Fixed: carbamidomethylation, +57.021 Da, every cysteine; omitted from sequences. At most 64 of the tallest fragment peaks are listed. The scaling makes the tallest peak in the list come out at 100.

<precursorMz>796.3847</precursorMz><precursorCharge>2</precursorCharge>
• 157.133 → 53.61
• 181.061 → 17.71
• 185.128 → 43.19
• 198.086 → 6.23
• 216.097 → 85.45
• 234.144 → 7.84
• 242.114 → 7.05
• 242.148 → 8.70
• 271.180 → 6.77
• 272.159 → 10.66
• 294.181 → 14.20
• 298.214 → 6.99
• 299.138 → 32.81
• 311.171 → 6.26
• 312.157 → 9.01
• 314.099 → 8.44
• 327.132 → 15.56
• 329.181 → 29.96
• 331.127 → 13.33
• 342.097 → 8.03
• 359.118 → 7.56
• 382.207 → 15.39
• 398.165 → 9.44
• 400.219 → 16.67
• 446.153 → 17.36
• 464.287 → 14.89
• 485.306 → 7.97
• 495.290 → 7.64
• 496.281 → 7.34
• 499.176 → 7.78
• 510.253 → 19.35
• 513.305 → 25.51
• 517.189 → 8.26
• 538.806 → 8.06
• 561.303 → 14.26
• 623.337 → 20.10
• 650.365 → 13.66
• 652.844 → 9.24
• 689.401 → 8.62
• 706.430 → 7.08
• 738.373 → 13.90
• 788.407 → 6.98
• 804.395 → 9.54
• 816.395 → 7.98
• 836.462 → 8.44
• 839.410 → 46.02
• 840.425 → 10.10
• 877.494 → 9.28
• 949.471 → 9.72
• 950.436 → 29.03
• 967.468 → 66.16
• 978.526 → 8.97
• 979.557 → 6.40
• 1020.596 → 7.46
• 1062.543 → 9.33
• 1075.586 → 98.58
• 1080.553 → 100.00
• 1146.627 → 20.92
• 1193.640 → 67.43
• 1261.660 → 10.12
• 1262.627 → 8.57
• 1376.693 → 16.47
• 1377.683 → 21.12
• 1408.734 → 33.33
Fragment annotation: 464.287 [y4] | 650.365 [y5 +W] | 877.494 [y8 +GGI] | 978.526 [y9 +T] | 1075.586 [y10 +P] | 1146.627 [y11 +A] | 1261.660 [y12 +D] | 1376.693 [y13 +D] | 216.097 [b2 +SQ] | 331.127 [b3 +D] | 446.153 [b4 +D] | 517.189 [b5 +A] | 198.086 [b2-H2O] | 314.099 [b3-NH3] | 499.176 [b5-H2O] | 329.181 [int. TGGI] | 359.118 [int. QDD]
Sequences that fit:
* SQDDAPTGGIWGFIK, probability 98%
Modified residues: none; Formula: C72H106N18O23; Theoretical neutral mass: 1590.7678 Da; Matched intensity: 30%; Backbone bonds with an ion: 8 of 14; Precursor neutral mass: 1590.755 Da; Residues whose order the peaks leave open: S1-Q2, G8-I10, G12-K15
Further peaks fit a co-eluting peptide: AISQLLQTDLSEFK/2 at m/z 796.93, with 185.128 [b2] | 272.159 [b3] | 294.181 [y2] | 400.219 [b4] | 510.253 [y4] | 513.305 [b5] | 623.337 [y5] | 839.410 [y7] | 967.468 [y8] | 1080.553 [y9] | 1193.640 [y10] | 1408.734 [y12]

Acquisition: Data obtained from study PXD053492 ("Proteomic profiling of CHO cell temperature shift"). Organism(s): Cricetulus griseus. The sample: strain: CHO-K1 (monoclonal antibody producing); material: cells; medium: SFM-II; treatment: temperature shift to 31 °C. The digestion used trypsin. Instrument: Orbitrap Eclipse (fragmentation by HCD).